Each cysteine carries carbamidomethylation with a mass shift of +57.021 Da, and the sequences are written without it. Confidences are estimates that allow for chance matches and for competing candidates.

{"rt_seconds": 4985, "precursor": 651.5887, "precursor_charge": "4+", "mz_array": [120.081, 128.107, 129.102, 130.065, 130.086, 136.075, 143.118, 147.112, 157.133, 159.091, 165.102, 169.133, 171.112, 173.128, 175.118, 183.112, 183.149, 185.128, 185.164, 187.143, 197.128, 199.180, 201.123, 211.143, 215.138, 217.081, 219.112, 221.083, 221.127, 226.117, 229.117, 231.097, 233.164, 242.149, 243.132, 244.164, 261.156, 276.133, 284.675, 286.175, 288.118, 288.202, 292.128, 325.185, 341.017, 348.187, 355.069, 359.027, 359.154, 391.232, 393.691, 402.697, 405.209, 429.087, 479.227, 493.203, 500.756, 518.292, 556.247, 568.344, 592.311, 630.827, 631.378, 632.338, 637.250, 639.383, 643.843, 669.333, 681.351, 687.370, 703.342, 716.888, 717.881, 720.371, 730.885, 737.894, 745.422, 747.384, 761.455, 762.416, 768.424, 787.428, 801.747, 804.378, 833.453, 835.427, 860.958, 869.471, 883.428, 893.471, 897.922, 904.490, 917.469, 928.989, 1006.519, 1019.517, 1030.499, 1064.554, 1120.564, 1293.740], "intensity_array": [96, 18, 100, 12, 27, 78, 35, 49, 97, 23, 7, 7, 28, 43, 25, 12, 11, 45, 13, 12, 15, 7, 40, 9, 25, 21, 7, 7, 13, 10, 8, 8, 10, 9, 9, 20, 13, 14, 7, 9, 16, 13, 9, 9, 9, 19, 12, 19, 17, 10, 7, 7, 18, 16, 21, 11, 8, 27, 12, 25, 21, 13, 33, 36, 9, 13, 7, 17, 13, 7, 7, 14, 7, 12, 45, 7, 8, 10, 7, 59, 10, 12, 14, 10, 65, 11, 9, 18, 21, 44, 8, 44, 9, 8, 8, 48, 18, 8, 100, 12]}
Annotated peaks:
| m/z | ion |
|---|---|
| 120.081 | F immonium |
| 129.102 | y1-H2O |
| 130.086 | y1-NH3 |
| 136.075 | Y immonium |
| 147.112 | y1 |
| 173.128 | a2 |
| 183.112 | b2-H2O |
| 201.123 | b2 |
| 261.156 | y2 |
| 348.187 | b3 |
| 479.227 | y4 |
| 592.311 | y5 |
| 703.342 | y6-NH3 |
| 720.371 | y6 |
| 730.885 | b12^2 |
| 787.428 | b13^2 |
| 801.747 | y19^3 |
| 835.427 | y20^3 |
| 860.958 | b14^2 |
| 883.428 | y7 |
| 1006.519 | b16^2 |
| 1030.499 | y8 |
| 1064.554 | y17^2 |
Top candidate: VTFQLKAERSYHIFYQIMSNK (firm, 99%)
Modifications: none
Chemical formula: C120H183N31O32S
Calculated monoisotopic mass: 2602.3366 Da
Matched intensity: 32%
Backbone bonds with an ion: 12 of 20

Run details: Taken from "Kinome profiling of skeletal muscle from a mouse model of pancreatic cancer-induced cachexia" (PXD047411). Species sampled: Mus musculus. Sample conditions: strain: C57BL/6J; material: quadriceps muscle; extract: multiplexed kinase inhibitor bead enrichment. Cleaved with trypsin. Measured on Q Exactive HF (HCD).